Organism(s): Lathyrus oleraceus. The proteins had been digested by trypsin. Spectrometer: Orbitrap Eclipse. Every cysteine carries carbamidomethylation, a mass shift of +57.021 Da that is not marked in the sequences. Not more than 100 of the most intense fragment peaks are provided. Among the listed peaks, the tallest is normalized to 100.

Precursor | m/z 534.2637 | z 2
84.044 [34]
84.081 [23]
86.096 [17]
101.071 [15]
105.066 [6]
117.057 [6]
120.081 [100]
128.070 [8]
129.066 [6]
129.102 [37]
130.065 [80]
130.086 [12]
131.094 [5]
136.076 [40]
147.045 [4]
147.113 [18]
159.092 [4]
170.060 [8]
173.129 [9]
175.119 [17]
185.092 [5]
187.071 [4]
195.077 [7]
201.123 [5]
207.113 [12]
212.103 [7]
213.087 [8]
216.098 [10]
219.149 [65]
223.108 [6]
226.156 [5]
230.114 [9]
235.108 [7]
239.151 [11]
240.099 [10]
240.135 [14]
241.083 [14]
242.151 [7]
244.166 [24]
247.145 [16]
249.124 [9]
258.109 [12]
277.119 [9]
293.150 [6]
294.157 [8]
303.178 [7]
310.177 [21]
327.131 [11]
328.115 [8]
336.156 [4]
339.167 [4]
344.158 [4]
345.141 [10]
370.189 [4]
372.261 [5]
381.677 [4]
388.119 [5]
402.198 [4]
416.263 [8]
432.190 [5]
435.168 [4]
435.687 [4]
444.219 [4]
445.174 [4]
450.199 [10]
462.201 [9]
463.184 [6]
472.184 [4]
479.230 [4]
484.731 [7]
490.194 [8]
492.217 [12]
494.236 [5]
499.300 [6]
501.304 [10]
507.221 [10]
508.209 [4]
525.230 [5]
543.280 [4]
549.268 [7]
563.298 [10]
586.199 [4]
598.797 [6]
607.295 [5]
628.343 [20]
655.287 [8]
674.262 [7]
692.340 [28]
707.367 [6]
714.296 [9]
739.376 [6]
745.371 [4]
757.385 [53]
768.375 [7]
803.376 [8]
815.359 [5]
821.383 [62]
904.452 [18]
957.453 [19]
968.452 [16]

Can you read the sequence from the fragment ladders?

Precursor m/z 534.2637 at 2+ works out to 1066.513 Da neutral mass.

From the C-terminus, the y series, with water plus one proton (19.018) as its origin:
y1 175.119: +156.101 = R
y2 303.178: +128.059 = Q
y3 416.263: +113.085 = L/I
y4 563.298: +147.035 = M(+15.99)
y5 692.340: +129.042 = E
y6 821.383: +129.043 = E
y7 968.452: +147.069 = F
Last y ion to MH+: 99.07 = V

VFEEM(+15.99)LQR, calculated mass 1066.512 Da, is the peptide that was matched. The ladders do not distinguish L from I.

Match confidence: confident, 99%
Fragment assignments:
| m/z | ion |
|---|---|
| 120.081 | Imm-F |
| 219.149 | a2 |
| 821.383 | y6 |
| 757.385 | y6-CH4SO |
| 84.044 | Imm-E-H2O |
| 692.340 | y5 |
| 628.343 | y5-CH4SO |
| 904.452 | y7-CH4SO |
| 175.119 | y1 |
| 86.096 | Imm-L/I |
| 968.452 | y7 |
| 247.145 | b2 |
| 101.071 | Imm-Q |
| 563.298 | y4 |
| 416.263 | y3 |
| 803.376 | y6-H2O |
| 484.731 | y7²⁺ |
| 303.178 | y2 |
| 499.300 | y4-CH4SO |
Probable co-eluting peptide: FSSQVATSIQKPDEDEKPK, 4+, precursor 534.27. Ions: y1 147.113, b2 235.108, y2 244.166, y3 372.261, b4 450.199, y4 501.304, b5 549.268, y6 745.371, y8 957.453